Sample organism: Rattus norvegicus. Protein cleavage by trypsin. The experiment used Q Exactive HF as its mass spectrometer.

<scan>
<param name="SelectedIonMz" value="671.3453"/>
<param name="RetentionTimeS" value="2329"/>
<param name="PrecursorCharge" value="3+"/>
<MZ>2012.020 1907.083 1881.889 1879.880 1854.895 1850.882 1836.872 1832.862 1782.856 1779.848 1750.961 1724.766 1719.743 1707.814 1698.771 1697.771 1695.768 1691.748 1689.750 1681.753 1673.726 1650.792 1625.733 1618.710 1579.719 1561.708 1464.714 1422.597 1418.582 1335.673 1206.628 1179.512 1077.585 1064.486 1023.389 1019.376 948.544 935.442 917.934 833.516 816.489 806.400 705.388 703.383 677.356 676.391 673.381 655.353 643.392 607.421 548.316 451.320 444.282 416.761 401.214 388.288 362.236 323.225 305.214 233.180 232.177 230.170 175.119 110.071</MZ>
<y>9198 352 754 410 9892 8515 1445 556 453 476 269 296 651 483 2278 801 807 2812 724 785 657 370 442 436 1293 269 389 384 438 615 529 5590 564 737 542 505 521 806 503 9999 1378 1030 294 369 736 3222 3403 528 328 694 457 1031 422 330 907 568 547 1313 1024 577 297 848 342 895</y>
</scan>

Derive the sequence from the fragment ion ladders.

Precursor at m/z 671.3453 and 3+, hence neutral mass 2011.014 Da.

y-ion ladder, read starting at the C-terminus, from H2O plus a proton (19.018):
y1 451.320: +432.302 = K(+304.21)
y2 607.421: +156.101 = R
y4 833.516: +226.095 = a gap consistent with E + P
y5 948.544: +115.028 = D
y6 1077.585: +129.041 = E
y7 1206.628: +129.043 = E
y8 1335.673: +129.045 = E
y9 1464.714: +129.041 = E
y10 1650.792: +186.078 = W
Gap from the last y ion to MH+: 361.23 = G with the terminal +304.21

b series, read from the N-terminus, starting from a proton (1.007):
b1 362.236: +361.229 = G with the terminal +304.21
b2 548.316: +186.080 = W
b3 677.356: +129.040 = E
b4 806.400: +129.044 = E
b5 935.442: +129.042 = E
b6 1064.486: +129.044 = E
b7 1179.512: +115.026 = D
b? 1561.708: +382.196 = a gap, left open
Subtracting water and the last b ion from MH+: 432.30 = K(+304.21)

Result: (tmtpro)-GWEEEED[226.095 Da]RK(tmtpro), incomplete where a mass is shown.

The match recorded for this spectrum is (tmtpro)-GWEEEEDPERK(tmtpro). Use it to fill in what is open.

- PE: calculated 226.095, observed 226.095
Whole peptide: calculated 2011.014 Da, measured 2011.014.

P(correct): 99%
Fragment matches: 833.516 = y(4), 2012.020 = p, 1179.512 = b(7), 816.489 = y(4)-NH3, 451.320 = y(1), 806.400 = b(4), 305.214 = intact tag, 935.442 = b(5), 1064.486 = b(6), 677.356 = b(3), 607.421 = y(2), 1335.673 = y(8), 1077.585 = y(6), 362.236 = b(1), 1206.628 = y(7), 948.544 = y(5), 548.316 = b(2), 1464.714 = y(9), 1650.792 = y(10), 1561.708 = b(10)